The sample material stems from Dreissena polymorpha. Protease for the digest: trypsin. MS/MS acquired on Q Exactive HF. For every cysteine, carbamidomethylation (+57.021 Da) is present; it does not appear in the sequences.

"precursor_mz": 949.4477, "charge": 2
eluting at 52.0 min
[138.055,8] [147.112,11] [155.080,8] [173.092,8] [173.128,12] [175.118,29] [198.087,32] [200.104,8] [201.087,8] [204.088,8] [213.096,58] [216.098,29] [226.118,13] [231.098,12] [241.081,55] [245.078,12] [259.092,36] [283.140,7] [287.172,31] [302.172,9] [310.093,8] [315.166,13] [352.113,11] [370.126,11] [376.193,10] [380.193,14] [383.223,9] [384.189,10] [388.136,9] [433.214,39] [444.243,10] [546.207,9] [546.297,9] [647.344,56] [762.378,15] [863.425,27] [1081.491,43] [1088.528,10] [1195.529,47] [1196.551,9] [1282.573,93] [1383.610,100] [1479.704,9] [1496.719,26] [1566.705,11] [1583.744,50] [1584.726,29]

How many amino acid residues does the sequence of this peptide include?
Number of residues: 19.

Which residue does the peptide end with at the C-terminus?
R, that is, arginine.

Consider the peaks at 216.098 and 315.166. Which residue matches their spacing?
gap=99.068; residue=valine (V); residue mass=99.068

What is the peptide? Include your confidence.
ASGVSLTSNMSTDTLGSNR
Conf.: 0.99

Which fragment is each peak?
175.12 y1, 376.19 y3, 433.21 y4, 546.30 y5, 647.34 y6, 762.38 y7, 863.43 y8, 1081.49 y10, 1195.53 y11, 1282.57 y12, 1383.61 y13, 1496.72 y14, 1583.74 y15, 216.10 b3, 315.17 b4, 1566.71 y15-17, 198.09 b3-18, 384.19 b5-18, 287.17 a4, 302.17 SLT internal